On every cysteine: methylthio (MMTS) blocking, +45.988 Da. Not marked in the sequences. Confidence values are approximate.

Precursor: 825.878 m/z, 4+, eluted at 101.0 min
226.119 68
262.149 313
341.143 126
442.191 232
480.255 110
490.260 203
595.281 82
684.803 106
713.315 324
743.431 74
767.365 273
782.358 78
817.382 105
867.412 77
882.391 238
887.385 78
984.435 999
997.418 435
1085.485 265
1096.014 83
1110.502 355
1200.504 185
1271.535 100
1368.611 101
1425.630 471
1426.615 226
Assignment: KKGPESFEMNHYNAVTNNELDDNYLDSR 90%
Modified residues: none
Matched intensity: 32%
Observed mass: 3299.483 Da
Order not fixed by the main ion series: K1-E19, N23-Y24, L25-D26, S27-R28
Peak annotations: 997.418 y8; 1110.502 y9; 262.149 y2; 767.365 y6; 882.391 y7; 490.260 y4

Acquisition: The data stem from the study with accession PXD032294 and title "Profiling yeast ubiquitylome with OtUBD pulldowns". This one is from Saccharomyces cerevisiae. Experimental condition: material: whole cell lysate, affinity pulldown eluate; medium: YPD; time: mid-exponential phase. The digestion used trypsin. Tandem mass spectra were obtained on Q Exactive.